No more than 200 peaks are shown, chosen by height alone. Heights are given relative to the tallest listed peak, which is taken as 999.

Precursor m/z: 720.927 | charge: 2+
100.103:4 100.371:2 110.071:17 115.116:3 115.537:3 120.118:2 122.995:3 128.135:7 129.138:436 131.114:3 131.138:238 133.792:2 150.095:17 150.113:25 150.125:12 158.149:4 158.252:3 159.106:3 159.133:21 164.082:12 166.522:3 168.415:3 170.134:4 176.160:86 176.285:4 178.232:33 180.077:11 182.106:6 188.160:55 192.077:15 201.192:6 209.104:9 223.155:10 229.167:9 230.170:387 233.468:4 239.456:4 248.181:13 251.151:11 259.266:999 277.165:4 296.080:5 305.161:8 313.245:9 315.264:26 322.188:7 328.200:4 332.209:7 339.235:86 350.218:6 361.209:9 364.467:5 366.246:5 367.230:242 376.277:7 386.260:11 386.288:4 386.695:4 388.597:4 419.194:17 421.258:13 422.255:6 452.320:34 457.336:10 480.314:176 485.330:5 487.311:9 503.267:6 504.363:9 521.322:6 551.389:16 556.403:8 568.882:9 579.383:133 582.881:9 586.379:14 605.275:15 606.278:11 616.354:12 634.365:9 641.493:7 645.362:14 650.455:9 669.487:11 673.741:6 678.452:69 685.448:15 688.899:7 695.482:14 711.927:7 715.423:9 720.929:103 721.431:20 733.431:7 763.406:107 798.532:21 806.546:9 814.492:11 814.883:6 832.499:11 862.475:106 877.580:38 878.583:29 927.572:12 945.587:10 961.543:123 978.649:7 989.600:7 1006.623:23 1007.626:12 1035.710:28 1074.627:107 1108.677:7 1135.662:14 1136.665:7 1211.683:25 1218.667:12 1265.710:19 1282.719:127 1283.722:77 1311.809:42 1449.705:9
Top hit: [TMT6plex]-HIVVK[TMT6plex]EEE - 99%
Elemental formula: C59[13C]8H111N13[15N]2O19
Share of listed intensity explained: 53%
Cleavages seen: 6 of 7
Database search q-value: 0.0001
From protein: Small ribosomal subunit protein bS6 (rpsF, P21468)
Annotated peaks:
110.071,imm. H
128.135,reporter ion
129.138,reporter ion
131.138,reporter ion
230.170,intact tag
339.235,a1+
367.230,b1+
452.320,a2+
480.314,b2+
551.389,a3+
556.403,internal VVK[TMT6plex]
579.383,b3+
582.881,b6++
586.379,internal VK[TMT6plex]E
616.354,internal K[TMT6plex]EE
650.455,a4+
669.487,internal IVVK[TMT6plex]
678.452,b4+
685.448,internal VVK[TMT6plex]E
711.927,parent-H2O++
715.423,internal VK[TMT6plex]EE
720.929,parent++
721.431,parent++ M+1
763.406,y4+
862.475,y5+
961.543,y6+
1035.710,b5+
1074.627,y7+

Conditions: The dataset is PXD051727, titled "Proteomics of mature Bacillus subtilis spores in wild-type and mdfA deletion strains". Taxon: Bacillus subtilis PY79. Sample details: strain: PY79; material: mature spores; extract: high pH reversed-phase peptide fraction; fraction: 3. Proteins were cut into peptides with trypsin. Data were collected on Orbitrap Fusion.